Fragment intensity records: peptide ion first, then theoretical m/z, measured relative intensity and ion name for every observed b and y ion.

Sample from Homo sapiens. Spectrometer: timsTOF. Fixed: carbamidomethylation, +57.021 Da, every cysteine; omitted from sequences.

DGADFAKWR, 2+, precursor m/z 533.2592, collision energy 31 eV
[244.093, 53%] = b(3)
[359.120, 100%] = b(4)
[361.198, 64%] = y(2)
[489.293, 65%] = y(3)
[506.188, 39%] = b(5)
[560.330, 46%] = y(4)
[577.225, 61%] = b(6)
[705.320, 49%] = b(7)
[707.399, 77%] = y(5)
[822.426, 99%] = y(6)
[891.400, 60%] = b(8)
[893.463, 43%] = y(7)
[950.484, 28%] = y(8)

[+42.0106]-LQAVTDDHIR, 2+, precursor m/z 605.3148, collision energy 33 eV
[284.160, 38%] = b(2)
[355.198, 31%] = b(3)
[425.262, 22%] = y(3)
[454.266, 33%] = b(4)
[540.289, 19%] = y(4)
[655.316, 23%] = y(5)
[756.363, 57%] = y(6)
[855.432, 25%] = y(7)
[922.427, 29%] = b(8)
[926.469, 100%] = y(8)
[1054.528, 18%] = y(9)

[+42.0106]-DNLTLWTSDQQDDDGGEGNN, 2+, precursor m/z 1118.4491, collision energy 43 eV
[247.104, 24%] = y(2)
[272.088, 25%] = b(2)
[304.125, 47%] = y(3)
[385.172, 60%] = b(3)
[433.168, 38%] = y(4)
[486.219, 47%] = b(4)
[490.189, 29%] = y(5)
[547.211, 40%] = y(6)
[599.304, 100%] = b(5)
[662.238, 24%] = y(7)
[777.265, 78%] = y(8)
[785.383, 35%] = b(6)
[886.430, 52%] = b(7)
[892.292, 29%] = y(9)
[1020.350, 38%] = y(10)
[1088.490, 21%] = b(9)
[1148.409, 18%] = y(11)
[1216.548, 41%] = b(10)
[1263.436, 23%] = y(12)
[1344.607, 16%] = b(11)
[1350.468, 23%] = y(13)
[1451.515, 23%] = y(14)
[1459.634, 39%] = b(12)
[1637.595, 17%] = y(15)